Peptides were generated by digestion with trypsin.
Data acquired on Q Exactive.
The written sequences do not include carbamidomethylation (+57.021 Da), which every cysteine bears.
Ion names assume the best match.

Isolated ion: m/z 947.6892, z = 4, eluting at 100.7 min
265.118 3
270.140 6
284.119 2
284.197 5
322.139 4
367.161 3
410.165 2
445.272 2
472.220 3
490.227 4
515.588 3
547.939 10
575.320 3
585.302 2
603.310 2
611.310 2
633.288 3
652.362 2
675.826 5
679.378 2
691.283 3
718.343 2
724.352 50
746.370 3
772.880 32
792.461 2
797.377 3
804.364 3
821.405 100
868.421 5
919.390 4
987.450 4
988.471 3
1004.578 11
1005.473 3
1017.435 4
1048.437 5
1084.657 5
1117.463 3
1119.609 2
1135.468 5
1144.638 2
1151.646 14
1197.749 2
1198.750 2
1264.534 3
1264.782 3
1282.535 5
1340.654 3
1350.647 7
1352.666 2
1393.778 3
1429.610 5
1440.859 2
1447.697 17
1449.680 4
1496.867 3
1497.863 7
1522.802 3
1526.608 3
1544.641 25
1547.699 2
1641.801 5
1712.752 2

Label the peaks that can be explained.
821.405 y15++
724.352 y13++
772.880 y14++
1544.641 b13
1447.697 y13
547.939 y15+++
1350.647 y12
1048.437 b9
1429.610 b12
675.826 y12++
1641.801 y15
1135.468 b10
1282.535 b11
868.421 y8
490.227 internal PATYG
919.390 b8
322.139 internal TYG
1017.435 b18++
797.377 y7
804.364 b7
1005.473 y9
1526.608 b13-H2O
1117.463 b10-H2O
515.588 y14+++
691.283 b6
265.118 internal TY
1264.534 b11-H2O
611.310 y5
603.310 internal PATYGL

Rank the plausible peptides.
- AYGFHDLDESFFDPATYGLPPPPTFHAGESYSVR (0.99)